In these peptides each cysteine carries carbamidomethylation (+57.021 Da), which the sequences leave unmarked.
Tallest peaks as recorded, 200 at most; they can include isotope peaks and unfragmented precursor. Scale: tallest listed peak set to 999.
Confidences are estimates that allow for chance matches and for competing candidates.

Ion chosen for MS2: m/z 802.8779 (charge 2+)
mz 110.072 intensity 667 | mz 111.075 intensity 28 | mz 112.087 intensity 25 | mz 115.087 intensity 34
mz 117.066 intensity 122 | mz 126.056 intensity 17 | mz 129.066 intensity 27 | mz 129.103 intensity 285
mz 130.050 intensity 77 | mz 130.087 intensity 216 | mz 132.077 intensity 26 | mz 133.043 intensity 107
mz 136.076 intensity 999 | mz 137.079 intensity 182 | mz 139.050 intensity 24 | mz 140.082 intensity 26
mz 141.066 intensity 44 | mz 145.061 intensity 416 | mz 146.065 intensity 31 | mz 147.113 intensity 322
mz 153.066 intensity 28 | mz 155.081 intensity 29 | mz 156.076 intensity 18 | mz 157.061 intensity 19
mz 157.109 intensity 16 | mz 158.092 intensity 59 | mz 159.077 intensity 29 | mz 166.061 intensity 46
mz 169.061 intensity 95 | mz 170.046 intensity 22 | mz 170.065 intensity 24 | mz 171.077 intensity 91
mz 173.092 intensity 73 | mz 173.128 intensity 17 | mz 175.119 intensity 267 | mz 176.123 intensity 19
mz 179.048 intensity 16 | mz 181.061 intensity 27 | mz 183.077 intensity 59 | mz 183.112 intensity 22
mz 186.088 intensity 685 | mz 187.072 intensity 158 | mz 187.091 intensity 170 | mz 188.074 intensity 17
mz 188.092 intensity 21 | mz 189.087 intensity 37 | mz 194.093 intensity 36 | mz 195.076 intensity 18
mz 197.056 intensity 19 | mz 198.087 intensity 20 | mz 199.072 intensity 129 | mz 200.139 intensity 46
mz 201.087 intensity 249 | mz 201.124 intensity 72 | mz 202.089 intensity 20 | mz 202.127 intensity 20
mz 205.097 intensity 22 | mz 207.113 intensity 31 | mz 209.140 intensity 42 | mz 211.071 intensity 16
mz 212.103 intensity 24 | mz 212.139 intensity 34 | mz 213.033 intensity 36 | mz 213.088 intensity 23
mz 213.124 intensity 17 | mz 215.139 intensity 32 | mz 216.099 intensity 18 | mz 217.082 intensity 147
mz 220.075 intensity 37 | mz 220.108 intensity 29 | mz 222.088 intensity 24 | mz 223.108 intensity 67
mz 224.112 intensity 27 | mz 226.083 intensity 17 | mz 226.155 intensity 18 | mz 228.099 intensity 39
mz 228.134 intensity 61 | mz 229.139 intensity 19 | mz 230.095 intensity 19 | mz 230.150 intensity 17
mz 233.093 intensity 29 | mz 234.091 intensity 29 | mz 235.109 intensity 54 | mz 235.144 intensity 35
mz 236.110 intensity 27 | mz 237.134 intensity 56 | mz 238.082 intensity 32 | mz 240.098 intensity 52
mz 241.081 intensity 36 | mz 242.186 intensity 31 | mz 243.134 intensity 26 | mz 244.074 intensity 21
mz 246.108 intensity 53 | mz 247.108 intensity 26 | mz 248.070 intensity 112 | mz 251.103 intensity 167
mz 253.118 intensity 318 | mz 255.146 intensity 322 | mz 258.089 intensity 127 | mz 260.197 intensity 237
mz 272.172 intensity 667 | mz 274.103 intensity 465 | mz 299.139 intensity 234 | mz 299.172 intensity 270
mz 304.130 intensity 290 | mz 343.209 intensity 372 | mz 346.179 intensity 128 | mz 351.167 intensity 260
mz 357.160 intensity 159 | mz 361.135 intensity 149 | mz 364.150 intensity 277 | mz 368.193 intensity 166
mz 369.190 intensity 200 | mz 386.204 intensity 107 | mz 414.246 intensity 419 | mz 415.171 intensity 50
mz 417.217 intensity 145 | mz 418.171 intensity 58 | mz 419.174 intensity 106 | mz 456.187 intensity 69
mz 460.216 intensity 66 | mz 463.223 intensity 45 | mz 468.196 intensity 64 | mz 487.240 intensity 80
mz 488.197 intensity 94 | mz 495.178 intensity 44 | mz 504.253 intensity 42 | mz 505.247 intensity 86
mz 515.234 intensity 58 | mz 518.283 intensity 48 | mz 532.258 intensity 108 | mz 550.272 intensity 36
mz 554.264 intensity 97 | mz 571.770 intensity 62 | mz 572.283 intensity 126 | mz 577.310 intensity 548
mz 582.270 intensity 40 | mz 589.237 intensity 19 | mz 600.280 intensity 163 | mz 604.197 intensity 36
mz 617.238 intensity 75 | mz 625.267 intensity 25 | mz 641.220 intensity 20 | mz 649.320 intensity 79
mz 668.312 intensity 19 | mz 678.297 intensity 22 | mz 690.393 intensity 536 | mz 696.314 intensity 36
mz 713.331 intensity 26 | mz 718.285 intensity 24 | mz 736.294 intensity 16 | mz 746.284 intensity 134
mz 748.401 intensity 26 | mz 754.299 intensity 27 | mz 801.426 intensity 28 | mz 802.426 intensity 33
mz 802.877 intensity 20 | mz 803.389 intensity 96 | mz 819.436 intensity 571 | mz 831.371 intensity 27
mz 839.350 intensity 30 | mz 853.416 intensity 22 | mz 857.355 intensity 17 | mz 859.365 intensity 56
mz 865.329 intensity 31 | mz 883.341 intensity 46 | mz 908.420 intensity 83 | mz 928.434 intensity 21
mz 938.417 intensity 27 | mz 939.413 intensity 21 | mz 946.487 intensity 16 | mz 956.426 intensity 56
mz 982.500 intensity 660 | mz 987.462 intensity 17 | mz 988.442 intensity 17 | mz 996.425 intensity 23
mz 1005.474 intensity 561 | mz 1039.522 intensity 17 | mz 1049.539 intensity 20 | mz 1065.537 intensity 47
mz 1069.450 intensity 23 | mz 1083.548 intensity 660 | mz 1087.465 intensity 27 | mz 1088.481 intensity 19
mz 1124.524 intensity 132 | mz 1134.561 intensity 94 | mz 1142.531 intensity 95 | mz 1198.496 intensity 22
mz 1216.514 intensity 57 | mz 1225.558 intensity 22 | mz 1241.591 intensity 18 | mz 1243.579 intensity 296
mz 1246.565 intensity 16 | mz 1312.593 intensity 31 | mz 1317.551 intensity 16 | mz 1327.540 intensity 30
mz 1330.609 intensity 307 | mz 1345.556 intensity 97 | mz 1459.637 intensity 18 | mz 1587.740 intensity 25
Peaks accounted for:
110.072 imm(H)
111.075 imm(H) isotope
129.103 y1-18
130.087 y1-17
133.043 imm(C(cam))
136.076 imm(Y)
137.079 imm(Y) isotope
147.113 y1
173.092 a2
183.077 b2-18
201.087 b2
202.089 b2 isotope
242.186 y2-18
260.197 y2
357.160 int PCV
364.150 b3
463.223 b4
488.197 int PCVM
518.283 y4
571.770 y9^2+
572.283 a5
582.270 b5-18
600.280 b5
617.238 int PCVME
649.320 y5
746.284 int PCVMEE
802.877 prec^2+
839.350 b7-18
857.355 b7
908.420 y7
928.434 a8
938.417 b8-18
939.413 b8-18 isotope
956.426 b8
987.462 y8-18
988.442 y8-17
1005.474 y8
1069.450 b9-18
1087.465 b9
1124.524 y9-18
1142.531 y9
1198.496 b10-18
1216.514 b10
1327.540 b11-18
1345.556 b11
ID: EAYVHPCVMEELK
Confidence: very high, 99%
Molecular formula: C70H109N17O22S2
Monoisotopic mass: 1603.7375 Da
Precursor error: +2.4 ppm
Explained intensity: 29%
Bond coverage: 11 of 12
Observed mass: 1603.741 Da

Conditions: Organisms in this study: Spodoptera frugiperda and Trichoplusia ni. Sample conditions: strain: Sf21; material: cells; extract: tryptic peptides, high pH reversed-phase prefractionated; method: MaxQuant Andromeda peak list, HCD FTMS. Enzyme: trypsin. Processing: isotope clusters collapsed and converted to charge 1; other peaks left as measured.